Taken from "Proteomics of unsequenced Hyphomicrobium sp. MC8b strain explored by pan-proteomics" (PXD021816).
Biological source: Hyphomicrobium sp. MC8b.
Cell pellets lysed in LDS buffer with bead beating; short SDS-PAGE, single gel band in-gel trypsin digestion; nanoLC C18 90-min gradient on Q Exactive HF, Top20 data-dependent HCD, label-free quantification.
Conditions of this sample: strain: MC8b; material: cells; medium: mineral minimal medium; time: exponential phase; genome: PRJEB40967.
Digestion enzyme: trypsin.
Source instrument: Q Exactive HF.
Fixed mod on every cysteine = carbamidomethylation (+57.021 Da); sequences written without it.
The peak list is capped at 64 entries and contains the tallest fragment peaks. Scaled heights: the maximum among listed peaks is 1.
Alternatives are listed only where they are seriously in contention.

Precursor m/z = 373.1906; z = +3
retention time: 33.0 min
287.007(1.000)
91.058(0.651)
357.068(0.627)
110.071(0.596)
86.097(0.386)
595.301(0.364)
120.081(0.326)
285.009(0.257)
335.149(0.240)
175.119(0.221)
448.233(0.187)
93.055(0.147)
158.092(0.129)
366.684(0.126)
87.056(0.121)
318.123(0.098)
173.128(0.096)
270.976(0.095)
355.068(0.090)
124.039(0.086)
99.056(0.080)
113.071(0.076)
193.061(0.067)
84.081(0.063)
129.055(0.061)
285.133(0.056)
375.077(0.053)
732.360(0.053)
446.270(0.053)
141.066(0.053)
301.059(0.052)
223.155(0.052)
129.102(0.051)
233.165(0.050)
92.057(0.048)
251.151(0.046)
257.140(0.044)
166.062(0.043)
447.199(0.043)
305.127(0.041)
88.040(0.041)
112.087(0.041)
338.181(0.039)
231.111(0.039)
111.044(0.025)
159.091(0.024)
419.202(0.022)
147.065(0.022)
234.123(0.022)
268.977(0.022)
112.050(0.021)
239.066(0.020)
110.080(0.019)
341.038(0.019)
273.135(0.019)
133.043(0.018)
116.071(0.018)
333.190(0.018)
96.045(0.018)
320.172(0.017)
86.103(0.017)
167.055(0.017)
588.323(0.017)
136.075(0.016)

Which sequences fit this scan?
NASLHFICR 99%

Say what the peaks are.
110.071 -> H immonium | 86.097 -> L/I immonium | 595.301 -> y4 | 120.081 -> F immonium | 335.149 -> y2 | 175.119 -> y1 | 448.233 -> y3 | 158.092 -> a2 | 366.684 -> y5++ | 87.056 -> a1 | 318.123 -> y2-NH3 | 732.360 -> y5 | 112.087 -> R-NH3 immonium | 338.181 -> internal SLH | 133.043 -> C(cam) immonium | 320.172 -> internal SLH-H2O

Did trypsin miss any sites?
Zero.

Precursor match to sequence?
Theoretical m/z 373.1906; mass error +0.1 ppm.

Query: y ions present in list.
y1, y2, y3, y4 and y5.